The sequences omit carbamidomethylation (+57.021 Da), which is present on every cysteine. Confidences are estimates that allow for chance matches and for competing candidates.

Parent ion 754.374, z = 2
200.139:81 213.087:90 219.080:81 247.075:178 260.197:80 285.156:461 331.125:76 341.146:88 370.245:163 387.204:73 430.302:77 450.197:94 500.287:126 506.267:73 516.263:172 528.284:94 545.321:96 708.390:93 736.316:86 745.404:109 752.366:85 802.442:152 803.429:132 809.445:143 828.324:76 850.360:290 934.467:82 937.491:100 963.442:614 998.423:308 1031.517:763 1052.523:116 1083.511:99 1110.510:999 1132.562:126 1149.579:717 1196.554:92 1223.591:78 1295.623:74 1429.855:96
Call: LGNLFLNDDMEVK 99%
Molecular formula: C66H106N16O22S
Intensity explained: 36%
Backbone bonds with an ion: 6 of 12
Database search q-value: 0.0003
Organism: Nematostella vectensis
Fragment annotation: 506.267 = y4, 736.316 = y6, 850.360 = y7, 963.442 = y8, 1110.510 = y9, 1223.591 = y10, 285.156 = b3, 528.284 = b5-NH3

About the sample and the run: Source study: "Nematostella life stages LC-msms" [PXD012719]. organism=Nematostella vectensis. The proteins had been digested by trypsin. For these measurements the instrument was Q Exactive. Processing: isotope clusters collapsed and converted to charge 1; other peaks left as measured.